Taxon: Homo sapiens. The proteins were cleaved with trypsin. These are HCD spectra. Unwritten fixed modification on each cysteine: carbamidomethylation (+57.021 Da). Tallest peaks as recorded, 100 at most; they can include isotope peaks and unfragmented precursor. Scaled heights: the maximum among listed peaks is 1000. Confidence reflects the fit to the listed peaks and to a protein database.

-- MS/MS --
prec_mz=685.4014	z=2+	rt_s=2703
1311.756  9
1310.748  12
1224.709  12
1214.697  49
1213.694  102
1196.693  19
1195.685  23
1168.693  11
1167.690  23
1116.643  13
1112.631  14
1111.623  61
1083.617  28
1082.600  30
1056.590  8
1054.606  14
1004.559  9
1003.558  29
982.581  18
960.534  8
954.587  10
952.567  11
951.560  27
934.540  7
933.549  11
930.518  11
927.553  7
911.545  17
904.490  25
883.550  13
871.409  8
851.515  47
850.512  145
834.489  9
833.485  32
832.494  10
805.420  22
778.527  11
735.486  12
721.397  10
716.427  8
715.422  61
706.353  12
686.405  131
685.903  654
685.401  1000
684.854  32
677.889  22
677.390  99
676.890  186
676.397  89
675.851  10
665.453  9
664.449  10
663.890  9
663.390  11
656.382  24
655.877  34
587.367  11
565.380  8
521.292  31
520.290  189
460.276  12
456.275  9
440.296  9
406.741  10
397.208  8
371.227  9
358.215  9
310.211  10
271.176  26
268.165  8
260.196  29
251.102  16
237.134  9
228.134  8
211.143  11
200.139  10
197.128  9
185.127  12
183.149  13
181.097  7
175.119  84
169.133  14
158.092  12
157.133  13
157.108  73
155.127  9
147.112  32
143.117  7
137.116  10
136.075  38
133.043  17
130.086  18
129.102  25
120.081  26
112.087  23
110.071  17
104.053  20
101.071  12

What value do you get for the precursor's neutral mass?
Applying (m/z − 1.00728) × 2 yields 1368.788 Da.

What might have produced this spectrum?
RPIVVVADTMLR
Match probability: 0.99

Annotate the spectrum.
104.053 = imm. M | 112.087 = imm. R-NH3 | 157.108 = y1-H2O | 158.092 = y1-NH3 | 175.119 = y1 | 183.149 = PI-CO internal | 211.143 = PI internal | 237.134 = b2-NH3 | 271.176 = y2-NH3 | 310.211 = PIV internal | 520.290 = y4 | 521.292 = y4 13C | 565.380 = b5 | 664.449 = b6 | 676.397 = parent-H2O^2 | 676.890 = parent-NH3^2 | 677.390 = parent-NH3^2 13C | 677.889 = parent-NH3^2 13C2 | 685.401 = parent^2 | 685.903 = parent^2 13C | 686.405 = parent^2 13C2 | 706.353 = y6 | 735.486 = b7 | 805.420 = y7 | 833.485 = b8-NH3 | 834.489 = b8-NH3 13C | 850.512 = b8 | 851.515 = b8 13C | 904.490 = y8 | 933.549 = b9-H2O | 934.540 = b9-NH3 | 951.560 = b9 | 952.567 = b9 13C | 1003.558 = y9 | 1004.559 = y9 13C | 1054.606 = a10 | 1082.600 = b10 | 1116.643 = y10 | 1167.690 = a11 | 1168.693 = a11 13C | 1195.685 = b11 | 1196.693 = b11 13C | 1213.694 = y11 | 1214.697 = y11 13C

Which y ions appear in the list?
y1, y4, y6, y7, y8, y9, y10 and y11.